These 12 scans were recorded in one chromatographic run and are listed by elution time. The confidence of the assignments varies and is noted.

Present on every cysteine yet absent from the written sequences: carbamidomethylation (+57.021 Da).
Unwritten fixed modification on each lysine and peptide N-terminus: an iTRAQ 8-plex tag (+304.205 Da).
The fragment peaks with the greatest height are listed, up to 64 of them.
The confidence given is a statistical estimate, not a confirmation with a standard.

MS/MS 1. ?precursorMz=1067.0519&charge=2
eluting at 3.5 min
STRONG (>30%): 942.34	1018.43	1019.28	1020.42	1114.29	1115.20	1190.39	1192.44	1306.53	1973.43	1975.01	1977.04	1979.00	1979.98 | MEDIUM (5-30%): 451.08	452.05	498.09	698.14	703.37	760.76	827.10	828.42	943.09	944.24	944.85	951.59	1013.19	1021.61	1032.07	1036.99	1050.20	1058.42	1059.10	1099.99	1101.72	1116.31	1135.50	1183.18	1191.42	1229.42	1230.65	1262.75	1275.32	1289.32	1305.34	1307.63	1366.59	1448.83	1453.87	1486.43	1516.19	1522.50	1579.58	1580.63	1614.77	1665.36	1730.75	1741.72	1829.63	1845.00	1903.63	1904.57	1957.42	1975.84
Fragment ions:
* 1101.72 = y(10)
* 1741.72 = y(15)
* 1730.75 = b(13)-17
* 1845.00 = b(14)-17
* 1229.42 = y(11) or b(8)-18
Sequence: SQQQQQNTITATNNPR - possible, 60%

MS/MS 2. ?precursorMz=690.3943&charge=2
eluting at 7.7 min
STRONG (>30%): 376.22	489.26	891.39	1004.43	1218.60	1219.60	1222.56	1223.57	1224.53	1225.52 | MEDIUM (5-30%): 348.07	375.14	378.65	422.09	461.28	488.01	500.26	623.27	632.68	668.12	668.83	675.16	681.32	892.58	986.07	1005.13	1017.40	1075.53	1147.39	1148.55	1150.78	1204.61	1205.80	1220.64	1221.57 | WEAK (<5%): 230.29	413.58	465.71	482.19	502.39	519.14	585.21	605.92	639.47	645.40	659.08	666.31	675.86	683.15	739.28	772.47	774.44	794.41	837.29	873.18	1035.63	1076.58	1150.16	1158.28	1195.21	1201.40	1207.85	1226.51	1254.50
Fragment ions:
* 519.14 = y(5)
* 794.41 = y(8) +TSS
* 891.39 = y(9) +P
* 1004.43 = y(10) +L
* 376.22 = b(1) +A
* 489.26 = b(2) +L
* 774.44 = b(5) +PTS
* 1035.63 = b(8) +SSS
* 1148.55 = b(9) +L
* 1017.40 = b(8)-18
* 348.07 = a(1)
* 461.28 = a(2)
* 681.32 = precursor-18(2+)
* 892.58 = y(9) iso1
Sequence: ALPTSSSSLGR - confident, 99%
Modifications: only the fixed ones
Intensity explained: 39%
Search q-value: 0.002
From protein: DNA replication licensing factor MCM4 (MCM4, P30665)

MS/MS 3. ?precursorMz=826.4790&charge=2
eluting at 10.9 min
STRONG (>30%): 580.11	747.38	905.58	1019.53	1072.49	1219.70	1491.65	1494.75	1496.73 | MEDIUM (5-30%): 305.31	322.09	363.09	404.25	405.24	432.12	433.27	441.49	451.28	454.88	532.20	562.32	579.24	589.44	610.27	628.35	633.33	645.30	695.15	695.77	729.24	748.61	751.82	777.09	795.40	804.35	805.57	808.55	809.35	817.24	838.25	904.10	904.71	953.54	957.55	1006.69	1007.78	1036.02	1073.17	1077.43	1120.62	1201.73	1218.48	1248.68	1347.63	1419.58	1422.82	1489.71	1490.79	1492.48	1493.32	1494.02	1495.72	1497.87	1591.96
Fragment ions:
* 451.28 = y(1) +K
* 808.55 = y(4) +IDE
* 905.58 = y(5) +P
* 1019.53 = y(6) +N
* 1120.62 = y(7) +T
* 1219.70 = y(8) +V
* 610.27 = y(8)(2+)
* 433.27 = b(1) +Q
* 532.20 = b(2) +V
* 633.33 = b(3) +T
* 747.38 = b(4) +N
* 957.55 = b(6) +PI
* 1072.49 = b(7) +D
* 562.32 = y(2)-18
* 1201.73 = b(8) or y(8)-18
Sequence: QVTNPIDEK - confident, 99%
Modifications: only the fixed ones
Intensity explained: 45%
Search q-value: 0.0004
From protein: DNA-directed RNA polymerase I subunit RPA43 (RPA43, P46669)

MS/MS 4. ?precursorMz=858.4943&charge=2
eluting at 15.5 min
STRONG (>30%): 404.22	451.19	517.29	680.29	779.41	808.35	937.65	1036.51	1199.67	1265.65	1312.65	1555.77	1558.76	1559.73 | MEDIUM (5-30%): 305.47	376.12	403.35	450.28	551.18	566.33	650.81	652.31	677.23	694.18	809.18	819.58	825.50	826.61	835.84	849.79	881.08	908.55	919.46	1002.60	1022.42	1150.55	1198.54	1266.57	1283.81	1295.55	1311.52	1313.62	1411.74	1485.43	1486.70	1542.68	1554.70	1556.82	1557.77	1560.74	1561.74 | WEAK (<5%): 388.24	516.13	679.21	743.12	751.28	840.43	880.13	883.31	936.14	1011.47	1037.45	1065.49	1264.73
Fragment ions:
* 451.19 = y(1) +K
* 566.33 = y(2) +D
* 694.18 = y(3) +Q
* 808.35 = y(4) +N
* 937.65 = y(5) +E
* 1036.51 = y(6) +V
* 1199.67 = y(7) +Y
* 1312.65 = y(8) +L
* 404.22 = b(1) +V
* 517.29 = b(2) +L
* 680.29 = b(3) +Y
* 779.41 = b(4) +V
* 908.55 = b(5) +E
* 1022.42 = b(6) +N
* 1150.55 = b(7) +Q
* 1265.65 = b(8) +D
* 677.23 = y(3)-17
* 919.46 = y(5)-18
* 1295.55 = y(8)-17
* 376.12 = a(1)
* 652.31 = a(3)
* 809.18 = y(4) iso1
* 1037.45 = y(6) iso1
* 1266.57 = b(8) iso1
* 1313.62 = y(8) iso1
Sequence: VLYVENQDK - confident, 99%
Modifications: only the fixed ones
Intensity explained: 63%
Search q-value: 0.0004
From protein: ATP-dependent RNA helicase DED1 (DED1, P06634)

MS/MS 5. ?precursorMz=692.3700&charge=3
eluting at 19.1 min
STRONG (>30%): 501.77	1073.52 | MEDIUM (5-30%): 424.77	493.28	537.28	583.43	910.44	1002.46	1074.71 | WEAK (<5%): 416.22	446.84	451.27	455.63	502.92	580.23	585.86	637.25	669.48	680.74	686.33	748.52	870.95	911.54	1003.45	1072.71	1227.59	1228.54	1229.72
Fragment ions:
* 451.27 = y(1) +K
* 637.25 = y(3) +GE
* 424.77 = y(5)(2+) +PN
* 1002.46 = y(7) +PG
* 501.77 = y(7)(2+)
* 583.43 = y(8)(2+) +Y
* 910.44 = b(5)
* 1073.52 = b(6) +Y
* 537.28 = b(6)(2+)
* 1227.59 = b(8) +PG
* 686.33 = precursor-18(3+)
* 911.54 = b(5) iso1
* 1003.45 = y(7) iso1
* 1074.71 = b(6) iso1
* 1228.54 = b(8) iso1
Sequence: VFETEYPGPNGEK - confident, 99%
Modifications: only the fixed ones
Intensity explained: 89%
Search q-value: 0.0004
From protein: Imidazole glycerol phosphate synthase hisHF (HIS7, P33734)

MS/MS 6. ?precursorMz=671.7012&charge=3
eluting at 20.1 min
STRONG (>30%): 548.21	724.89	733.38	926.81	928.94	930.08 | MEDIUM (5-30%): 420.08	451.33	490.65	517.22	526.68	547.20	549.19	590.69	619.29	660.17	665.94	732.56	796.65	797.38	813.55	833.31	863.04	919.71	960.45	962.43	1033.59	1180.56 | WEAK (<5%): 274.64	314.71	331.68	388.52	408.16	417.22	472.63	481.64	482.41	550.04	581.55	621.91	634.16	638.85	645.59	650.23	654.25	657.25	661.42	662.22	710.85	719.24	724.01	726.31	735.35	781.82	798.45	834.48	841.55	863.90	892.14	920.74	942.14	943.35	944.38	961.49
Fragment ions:
* 451.33 = y(1) +K
* 548.21 = y(2) +P
* 662.22 = y(3) +N
* 490.65 = y(6)(2+) +FGN
* 526.68 = y(7)(2+) +A
* 962.43 = b(6)
* 1033.59 = b(7) +A
* 517.22 = b(7)(2+)
* 733.38 = b(11)(2+)
* 781.82 = b(12)(2+) +P
* 590.69 = y(8)(2+) or b(8)(2+)
* 833.31 = y(5) or b(5)
* 665.94 = precursor-18(3+)
* 549.19 = y(2) iso1
Sequence: AENLTEAFGNNPK - confident, 99%
Modifications: only the fixed ones
Intensity explained: 42%
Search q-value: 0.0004
From protein: NADPH-dependent methylglyoxal reductase GRE2 (GRE2, Q12068)

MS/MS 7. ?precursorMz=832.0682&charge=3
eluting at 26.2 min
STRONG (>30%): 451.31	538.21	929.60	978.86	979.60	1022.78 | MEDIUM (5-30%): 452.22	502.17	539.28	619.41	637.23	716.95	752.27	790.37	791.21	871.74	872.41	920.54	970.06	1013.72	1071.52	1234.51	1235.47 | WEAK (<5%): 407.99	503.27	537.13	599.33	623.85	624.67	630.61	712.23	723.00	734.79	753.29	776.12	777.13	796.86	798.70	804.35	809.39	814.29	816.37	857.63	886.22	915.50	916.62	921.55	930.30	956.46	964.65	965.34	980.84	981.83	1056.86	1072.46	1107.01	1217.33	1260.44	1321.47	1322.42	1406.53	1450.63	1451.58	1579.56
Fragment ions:
* 451.31 = y(1) +K
* 538.21 = y(2) +S
* 637.23 = y(3) +V
* 752.27 = y(4) +D
* 915.50 = y(5) +Y
* 1260.44 = y(8) +SEE
* 712.23 = y(9)(2+) +Y
* 599.33 = b(2) +FF
* 1071.52 = b(6)
* 1234.51 = b(7) +Y
* 1321.47 = b(8) +S
* 1450.63 = b(9) +E
* 1579.56 = b(10) +E
* 790.37 = b(10)(2+)
* 871.74 = b(11)(2+) +Y
* 929.60 = b(12)(2+) +D
* 978.86 = b(13)(2+) +V
* 1022.78 = b(14)(2+) +S
* 619.41 = y(3)-18
* 716.95 = b(9)-18(2+)
* 1013.72 = b(14)-18(2+) or y(14)-17(2+)
* 539.28 = y(2) iso1
* 753.29 = y(4) iso1
* 916.62 = y(5) iso1
* 1072.46 = b(6) iso1
* 1235.47 = b(7) iso1
* 1322.42 = b(8) iso1
* 1451.58 = b(9) iso1
Sequence: FFDNNEYSEEYDVSK - confident, 99%
Modifications: only the fixed ones
Intensity explained: 76%
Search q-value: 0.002
From protein: DNA-directed RNA polymerase I subunit RPA190 (RPA190, P10964)

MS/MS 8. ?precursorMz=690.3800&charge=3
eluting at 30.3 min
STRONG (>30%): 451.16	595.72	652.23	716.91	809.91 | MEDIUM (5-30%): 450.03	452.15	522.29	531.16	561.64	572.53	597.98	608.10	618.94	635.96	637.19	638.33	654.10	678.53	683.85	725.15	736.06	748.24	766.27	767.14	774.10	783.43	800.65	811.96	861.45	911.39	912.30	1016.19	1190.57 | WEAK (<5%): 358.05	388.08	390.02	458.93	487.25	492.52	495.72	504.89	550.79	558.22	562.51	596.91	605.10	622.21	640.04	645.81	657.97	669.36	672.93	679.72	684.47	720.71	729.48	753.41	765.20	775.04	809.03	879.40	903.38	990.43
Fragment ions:
* 451.16 = y(1) +K
* 522.29 = y(2) +A
* 637.19 = y(3) +D
* 766.27 = y(4) +E
* 879.40 = y(5) +I
* 504.89 = y(6)(2+) +E
* 748.24 = b(4)
* 990.43 = b(6) +LE
* 1190.57 = b(8) +AE
* 595.72 = b(8)(2+)
* 652.23 = b(9)(2+) +I
* 716.91 = b(10)(2+) +E
* 774.10 = b(11)(2+) +D
* 809.91 = b(12)(2+) +A
* 800.65 = b(12)-18(2+)
* 531.16 = b(7)(2+) or y(7)-18(2+)
* 452.15 = y(1) iso1
* 638.33 = y(3) iso1
* 767.14 = y(4) iso1
Sequence: ESLNLEAEIEDAK - confident, 99%
Modifications: only the fixed ones
Intensity explained: 67%
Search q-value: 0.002
From protein: Ribosomal RNA-processing protein 17 (RRP17, Q04031)

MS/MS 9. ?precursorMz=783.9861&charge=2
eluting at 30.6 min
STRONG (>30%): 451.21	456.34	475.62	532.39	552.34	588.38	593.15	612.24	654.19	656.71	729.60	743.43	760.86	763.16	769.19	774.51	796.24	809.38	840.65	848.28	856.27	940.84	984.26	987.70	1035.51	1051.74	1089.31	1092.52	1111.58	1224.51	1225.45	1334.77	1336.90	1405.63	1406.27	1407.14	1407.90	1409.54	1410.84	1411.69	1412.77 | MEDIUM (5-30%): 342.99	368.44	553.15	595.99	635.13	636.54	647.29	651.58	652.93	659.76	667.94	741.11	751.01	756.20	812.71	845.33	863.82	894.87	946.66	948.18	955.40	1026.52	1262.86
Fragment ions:
* 342.99 = y(3) +PAR
* 612.24 = y(6) +GVI
* 1035.51 = y(10)
* 1092.52 = y(11) +G
* 743.43 = b(5)
* 955.40 = b(7) +LV
* 1111.58 = b(9) +GV
Sequence: GLGPNLVGVIPAR - confident, 99%
Modifications: only the fixed ones
Intensity explained: 12%
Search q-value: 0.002
From protein: Mitochondrial pyrimidine nucleotide transporter RIM2 (RIM2, P38127)

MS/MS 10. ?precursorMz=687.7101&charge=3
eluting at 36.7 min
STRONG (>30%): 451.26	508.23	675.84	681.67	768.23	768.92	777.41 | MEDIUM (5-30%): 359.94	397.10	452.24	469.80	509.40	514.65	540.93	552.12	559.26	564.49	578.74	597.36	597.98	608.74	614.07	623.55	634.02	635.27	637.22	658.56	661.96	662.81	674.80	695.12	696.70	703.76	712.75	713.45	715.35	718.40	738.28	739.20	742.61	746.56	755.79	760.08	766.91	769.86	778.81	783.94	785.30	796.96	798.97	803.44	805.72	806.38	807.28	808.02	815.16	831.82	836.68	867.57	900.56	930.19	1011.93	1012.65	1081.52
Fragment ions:
* 451.26 = y(1) +K
* 508.23 = y(2) +G
* 637.22 = y(3) +E
* 738.28 = y(4) +T
* 867.57 = y(5) +E
* 1081.52 = b(8)
* 597.98 = b(9)(2+) +L
* 712.75 = b(11)(2+) +ET
* 777.41 = b(12)(2+) +E
* 805.72 = b(13)(2+) +G
* 768.23 = b(12)-18(2+)
* 796.96 = b(13)-18(2+)
* 681.67 = precursor-18(3+)
* 452.24 = y(1) iso1
* 509.40 = y(2) iso1
* 739.20 = y(4) iso1
Sequence: IADFGMAALETEGK - confident, 99%
Modifications: only the fixed ones
Intensity explained: 41%
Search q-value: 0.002
From protein: Serine/threonine-protein kinase GIN4 (GIN4, Q12263)

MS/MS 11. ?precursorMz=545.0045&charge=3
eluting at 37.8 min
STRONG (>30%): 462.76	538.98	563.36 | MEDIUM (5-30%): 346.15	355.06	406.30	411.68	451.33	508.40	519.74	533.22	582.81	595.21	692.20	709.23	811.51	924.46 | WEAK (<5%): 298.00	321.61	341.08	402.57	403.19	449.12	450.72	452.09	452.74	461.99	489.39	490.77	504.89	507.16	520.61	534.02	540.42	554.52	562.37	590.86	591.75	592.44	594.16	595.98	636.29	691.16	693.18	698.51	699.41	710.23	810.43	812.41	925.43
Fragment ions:
* 451.33 = y(1) +K
* 508.40 = y(2) +G
* 595.21 = y(3) +S
* 709.23 = y(4) +N
* 355.06 = y(4)(2+)
* 411.68 = y(5)(2+) +L
* 698.51 = b(3) +FFV
* 811.51 = b(4) +L
* 406.30 = b(4)(2+)
* 924.46 = b(5) +L
* 462.76 = b(5)(2+)
* 519.74 = b(6)(2+) +N
* 563.36 = b(7)(2+) +S
* 346.15 = y(4)-18(2+)
* 538.98 = precursor-18(3+)
* 699.41 = b(3) iso1
* 710.23 = y(4) iso1
* 812.41 = b(4) iso1
* 925.43 = b(5) iso1
Sequence: FFVLLNSGK - confident, 99%
Modifications: only the fixed ones
Intensity explained: 81%
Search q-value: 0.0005
From protein: S-adenosyl-L-methionine-dependent tRNA 4-demethylwyosine synthase (TYW1, Q08960)

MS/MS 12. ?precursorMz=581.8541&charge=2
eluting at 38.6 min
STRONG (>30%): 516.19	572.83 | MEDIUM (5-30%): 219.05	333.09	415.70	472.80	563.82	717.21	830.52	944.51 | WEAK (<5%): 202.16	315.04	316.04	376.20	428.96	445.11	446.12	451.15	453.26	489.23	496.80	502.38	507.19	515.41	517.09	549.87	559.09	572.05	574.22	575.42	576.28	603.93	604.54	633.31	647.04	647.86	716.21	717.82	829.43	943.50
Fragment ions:
* 219.05 = y(2) +SI
* 333.09 = y(3) +N
* 446.12 = y(4) +L
* 559.09 = y(5) +L
* 717.21 = b(4)
* 830.52 = b(5) +L
* 944.51 = b(6) +N
* 315.04 = y(3)-18
* 572.83 = precursor-18(2+)
Sequence: ALDLLNSI - confident, 99%
Modifications: only the fixed ones
Intensity explained: 45%
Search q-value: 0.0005
From protein: Vacuolar protein sorting-associated protein VTA1 (VTA1, Q06263)

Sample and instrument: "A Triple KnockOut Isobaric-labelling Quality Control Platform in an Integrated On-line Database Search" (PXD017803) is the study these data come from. Species sampled: Saccharomyces cerevisiae. The study presents a quality control platform for isobaric-tag (TMTpro) quantification built on a Triple Knock-Out yeast digest standard, in which knockout channels reveal ratio compression from ion interference. Labelled standard digests are acquired with different acquisition methods to compare interference and instrument performance. Yeast digests labelled with TMTpro following the SL-TMT protocol; analysed on Orbitrap Fusion/Fusion Lumos by real-time search SPS-MS3 or high-resolution MS2. The protease here was trypsin. The spectra were recorded with CID fragmentation. The fragment scans are low resolution (about ±0.5 m/z).